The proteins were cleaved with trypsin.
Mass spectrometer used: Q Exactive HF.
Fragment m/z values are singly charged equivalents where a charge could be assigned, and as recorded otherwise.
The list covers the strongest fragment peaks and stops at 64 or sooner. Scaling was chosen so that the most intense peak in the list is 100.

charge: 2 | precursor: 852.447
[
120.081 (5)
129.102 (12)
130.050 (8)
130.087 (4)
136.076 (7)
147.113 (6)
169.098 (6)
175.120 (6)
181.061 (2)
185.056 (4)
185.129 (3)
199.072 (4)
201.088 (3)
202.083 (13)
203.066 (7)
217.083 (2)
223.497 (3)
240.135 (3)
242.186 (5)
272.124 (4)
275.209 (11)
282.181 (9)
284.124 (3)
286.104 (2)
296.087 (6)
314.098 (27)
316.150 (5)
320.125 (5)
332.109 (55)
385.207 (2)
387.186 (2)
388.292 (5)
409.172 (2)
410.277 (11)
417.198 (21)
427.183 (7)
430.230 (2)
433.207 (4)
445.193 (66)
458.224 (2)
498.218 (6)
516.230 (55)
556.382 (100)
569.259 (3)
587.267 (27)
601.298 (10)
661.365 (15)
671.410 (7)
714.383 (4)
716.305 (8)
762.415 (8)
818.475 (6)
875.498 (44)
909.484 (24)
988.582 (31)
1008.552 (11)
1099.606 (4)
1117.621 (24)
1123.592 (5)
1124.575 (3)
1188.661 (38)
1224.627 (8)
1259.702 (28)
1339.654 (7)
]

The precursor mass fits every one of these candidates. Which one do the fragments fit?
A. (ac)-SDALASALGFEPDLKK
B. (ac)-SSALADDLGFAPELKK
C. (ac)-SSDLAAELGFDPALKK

Option: C; peptide: (ac)-SSDLAAELGFDPALKK. The matched b and y ions number 6 for A, 7 for B and 18 for C.

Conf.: 99%
Peak identities: 147.113 (y1); 275.209 (y2); 388.292 (y3); 556.382 (y5); 671.410 (y6); 818.475 (y7); 875.498 (y8); 988.582 (y9); 1117.621 (y10); 1188.661 (y11); 1259.702 (y12); 130.050 (b1); 217.083 (b2); 332.109 (b3); 445.193 (b4); 516.230 (b5); 587.267 (b6); 716.305 (b7); 129.102 (y1-H2O); 130.087 (y1-NH3); 1099.606 (y10-H2O); 199.072 (b2-H2O); 314.098 (b3-H2O); 427.183 (b4-H2O); 498.218 (b5-H2O); 569.259 (b6-H2O); 417.198 (a4); 169.098 (int(PA)); 185.056 (int(SD-H2O)); 185.129 (int(LA)); 201.088 (int(AE)); 203.066 (int(SD)); 242.186 (int(LK)); 272.124 (int(AAE)); 282.181 (int(PAL)); 284.124 (int(DPA)); 316.150 (int(SDL)); 320.125 (int(GFD)); 385.207 (int(LAAE)); 387.186 (int(SDLA)); 410.277 (int(PALK)); 433.207 (int(LGFD)); 120.081 (Imm-F)